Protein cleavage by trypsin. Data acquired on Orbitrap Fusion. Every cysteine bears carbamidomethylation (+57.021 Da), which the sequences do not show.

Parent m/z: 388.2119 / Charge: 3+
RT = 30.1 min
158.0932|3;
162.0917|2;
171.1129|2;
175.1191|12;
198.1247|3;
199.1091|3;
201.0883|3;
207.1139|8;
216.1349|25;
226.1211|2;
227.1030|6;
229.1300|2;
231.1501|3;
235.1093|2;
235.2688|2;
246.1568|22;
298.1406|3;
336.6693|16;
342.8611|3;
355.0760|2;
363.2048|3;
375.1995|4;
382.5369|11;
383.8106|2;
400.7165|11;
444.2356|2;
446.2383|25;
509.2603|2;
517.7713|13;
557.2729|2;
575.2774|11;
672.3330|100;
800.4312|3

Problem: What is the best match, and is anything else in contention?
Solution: KFSKPEAEAR
Confidence in the match: 0.99

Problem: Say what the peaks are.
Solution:
ion	m/z
y_1-NH3	158.0932
y_1	175.1191
internal SK-H2O	198.1247
internal PE-CO	199.1091
internal EA	201.0883
internal FS-CO	207.1139
internal SK	216.1349
internal PE	227.1030
y_2-NH3	229.1300
internal FS	235.1093
y_2	246.1568
internal PEA	298.1406
y_6²⁺	336.6693
b_3	363.2048
y_3	375.1995
precursor-NH3³⁺	382.5369
y_7²⁺	400.7165
y_8²⁺	444.2356
y_4	446.2383
y_9-NH3²⁺	509.2603
y_9²⁺	517.7713
y_5-H2O	557.2729
y_5	575.2774
y_6	672.3330
y_7	800.4312